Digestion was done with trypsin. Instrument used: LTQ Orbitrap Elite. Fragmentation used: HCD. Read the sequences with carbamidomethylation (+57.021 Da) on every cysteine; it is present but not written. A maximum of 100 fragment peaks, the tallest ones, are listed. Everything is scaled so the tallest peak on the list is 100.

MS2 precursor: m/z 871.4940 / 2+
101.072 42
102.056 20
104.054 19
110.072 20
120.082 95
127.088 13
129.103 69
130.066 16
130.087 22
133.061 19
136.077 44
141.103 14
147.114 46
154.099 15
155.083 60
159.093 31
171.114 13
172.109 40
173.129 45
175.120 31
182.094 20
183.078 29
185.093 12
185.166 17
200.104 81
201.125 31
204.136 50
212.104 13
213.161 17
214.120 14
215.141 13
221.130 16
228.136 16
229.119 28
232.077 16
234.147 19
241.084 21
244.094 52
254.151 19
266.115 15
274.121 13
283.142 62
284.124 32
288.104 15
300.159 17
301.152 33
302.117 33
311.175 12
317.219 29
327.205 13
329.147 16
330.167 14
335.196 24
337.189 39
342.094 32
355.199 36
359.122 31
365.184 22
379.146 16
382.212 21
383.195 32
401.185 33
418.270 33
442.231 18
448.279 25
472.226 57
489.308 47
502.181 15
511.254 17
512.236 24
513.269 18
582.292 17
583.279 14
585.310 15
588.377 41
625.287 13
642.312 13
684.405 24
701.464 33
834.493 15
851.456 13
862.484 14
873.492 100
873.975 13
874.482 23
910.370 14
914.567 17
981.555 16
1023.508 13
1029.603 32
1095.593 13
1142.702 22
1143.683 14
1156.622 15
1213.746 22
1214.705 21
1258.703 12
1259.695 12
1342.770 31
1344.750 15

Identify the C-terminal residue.
Residue: lysine (K).

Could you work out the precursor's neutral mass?
Neutral mass = 2 × (m/z − 1.00728) = 1740.973 Da.

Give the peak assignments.
147.114 = y1 +K, 204.136 = y2 +G, 317.219 = y3 +L, 418.270 = y4 +T, 489.308 = y5 +A, 588.377 = y6 +V, 701.464 = y7 +I, 914.567 = y9 +NV, 1029.603 = y10 +D, 1342.770 = y13 +EAL, 200.104 = b2 +QA, 301.152 = b3 +T, 129.103 = y1-H2O, 130.087 = y1-NH3, 182.094 = b2-H2O, 183.078 = b2-NH3, 283.142 = b3-H2O, 284.124 = b3-NH3, 382.212 = b4-H2O, 383.195 = b4-NH3, 511.254 = b5-H2O, 512.236 = b5-NH3, 582.292 = b6-H2O, 583.279 = b6-NH3, 1023.508 = b10-H2O, 101.072 = a1, 172.109 = a2, 862.484 = parent-H2O 2+, 300.159 = internal VEA, 327.205 = internal NVI, 329.147 = internal DNV, 330.167 = internal TVE, 442.231 = internal LDNV, 102.056 = E immonium

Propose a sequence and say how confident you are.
{"QATVEALDNVIVATLGK": "99%"}

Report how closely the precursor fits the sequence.
+6.5 ppm, based on a calculated m/z of 871.4884.

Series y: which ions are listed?
y1, y2, y3, y4, y5, y6, y7, y9, y10 and y13.

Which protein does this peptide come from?
cAMP-dependent protein kinase regulatory subunit (BCY1, Q9HEW1), residues 414 to 430.

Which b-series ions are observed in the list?
b2 and b3.